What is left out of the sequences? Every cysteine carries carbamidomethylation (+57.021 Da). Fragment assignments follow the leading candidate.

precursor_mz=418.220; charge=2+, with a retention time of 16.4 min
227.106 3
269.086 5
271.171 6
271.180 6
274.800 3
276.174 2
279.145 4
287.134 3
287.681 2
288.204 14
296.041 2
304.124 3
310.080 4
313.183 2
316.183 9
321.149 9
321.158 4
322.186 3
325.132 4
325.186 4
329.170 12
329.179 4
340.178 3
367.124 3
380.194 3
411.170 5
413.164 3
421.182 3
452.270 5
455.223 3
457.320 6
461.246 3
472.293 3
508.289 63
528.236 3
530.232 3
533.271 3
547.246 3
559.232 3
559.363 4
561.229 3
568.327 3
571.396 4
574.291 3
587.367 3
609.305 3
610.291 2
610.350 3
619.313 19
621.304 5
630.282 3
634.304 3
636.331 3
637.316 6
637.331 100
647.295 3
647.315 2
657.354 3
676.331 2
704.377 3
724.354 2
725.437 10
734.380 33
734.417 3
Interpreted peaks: 288.204 y2 +LR; 508.289 y4 +GY; 637.331 y5 +E; 734.380 y6 +P; 271.180 y2-NH3; 619.313 y5-H2O; 530.232 b5-H2O
Putative peptide: TPEGYLR
Confidence: probable
PTMs: none
Calculated mass: 834.4236 Da
Explained intensity: 52%
Protein's organism: Brucella abortus
Order taken from the database: G4-Y5, L6-R7

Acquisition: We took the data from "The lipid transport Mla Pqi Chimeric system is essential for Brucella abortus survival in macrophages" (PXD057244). Origin (species): Brucella abortus. Experimental condition: material: cell lysate; extract: Strep-tag affinity pull-down of MpcA (MagStrep XT beads). The peptides come from proteins digested with trypsin. What were the spectra measured on? timsTOF Pro.